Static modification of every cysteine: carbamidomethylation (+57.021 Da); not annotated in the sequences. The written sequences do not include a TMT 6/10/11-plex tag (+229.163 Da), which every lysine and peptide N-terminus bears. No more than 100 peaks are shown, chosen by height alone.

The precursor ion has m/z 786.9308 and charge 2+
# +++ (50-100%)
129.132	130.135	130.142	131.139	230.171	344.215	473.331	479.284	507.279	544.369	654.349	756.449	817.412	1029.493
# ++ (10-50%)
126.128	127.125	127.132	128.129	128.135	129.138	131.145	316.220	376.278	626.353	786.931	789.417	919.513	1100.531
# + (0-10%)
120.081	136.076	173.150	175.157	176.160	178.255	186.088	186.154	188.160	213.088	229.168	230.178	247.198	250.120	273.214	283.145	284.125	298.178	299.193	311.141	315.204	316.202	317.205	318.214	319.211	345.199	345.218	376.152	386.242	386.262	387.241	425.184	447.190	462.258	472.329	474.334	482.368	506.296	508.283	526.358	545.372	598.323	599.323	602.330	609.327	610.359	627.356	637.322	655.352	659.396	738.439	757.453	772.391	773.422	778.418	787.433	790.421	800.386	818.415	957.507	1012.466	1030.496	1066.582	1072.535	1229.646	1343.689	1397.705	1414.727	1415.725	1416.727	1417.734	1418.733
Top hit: NYFYPDAPK (firm)
Modified residues: only the fixed ones
Theoretical neutral mass: 1571.8390 Da
Intensity explained: 91%
Cleavages seen: 8 of 8
Measured neutral mass: 1571.847 Da
Residues whose order the peaks leave open: none
Ions assigned:
* 120.081 = F immonium
* 126.128 = reporter ion
* 127.125 = reporter ion
* 127.132 = reporter ion
* 128.129 = reporter ion
* 128.135 = reporter ion
* 129.132 = reporter ion
* 129.138 = reporter ion
* 130.135 = reporter ion
* 130.142 = reporter ion
* 131.139 = reporter ion
* 131.145 = reporter ion
* 136.076 = Y immonium
* 213.088 = int. PD
* 230.171 = cleaved tag
* 283.145 = int. YF-CO
* 284.125 = int. PDA
* 311.141 = int. YF
* 316.220 = a1
* 344.215 = b1
* 345.218 = b1 13C
* 376.152 = int. YPD
* 376.278 = y1
* 447.190 = int. YPDA
* 473.331 = y2
* 474.334 = y2 13C
* 479.284 = a2
* 507.279 = b2
* 508.283 = b2 13C
* 526.358 = y3-H2O
* 544.369 = y3
* 545.372 = y3 13C
* 626.353 = a3
* 627.356 = a3 13C
* 637.322 = b3-NH3
* 654.349 = b3
* 655.352 = b3 13C
* 659.396 = y4
* 738.439 = y5-H2O
* 756.449 = y5
* 757.453 = y5 13C
* 778.418 = p-NH3++
* 786.931 = p++
* 787.433 = p++ 13C
* 789.417 = a4
* 790.421 = a4 13C
* 800.386 = b4-NH3
* 817.412 = b4
* 818.415 = b4 13C
* 919.513 = y6
* 1012.466 = b6-NH3
* 1029.493 = b6
* 1030.496 = b6 13C
* 1066.582 = y7
* 1072.535 = a7
* 1100.531 = b7
* 1229.646 = y8

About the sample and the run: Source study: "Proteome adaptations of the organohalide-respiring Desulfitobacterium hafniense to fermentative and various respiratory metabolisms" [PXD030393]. Sample source (organism): Desulfitobacterium hafniense DCB-2. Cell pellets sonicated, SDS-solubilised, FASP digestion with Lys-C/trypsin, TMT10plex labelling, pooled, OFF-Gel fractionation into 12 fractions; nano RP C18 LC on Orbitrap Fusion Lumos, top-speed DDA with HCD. Sample details: strain: DCB-2; material: cells; extract: OFF-Gel peptide fraction; fraction: 06. The proteins underwent trypsin digestion. Measured on Orbitrap Fusion Lumos (HCD).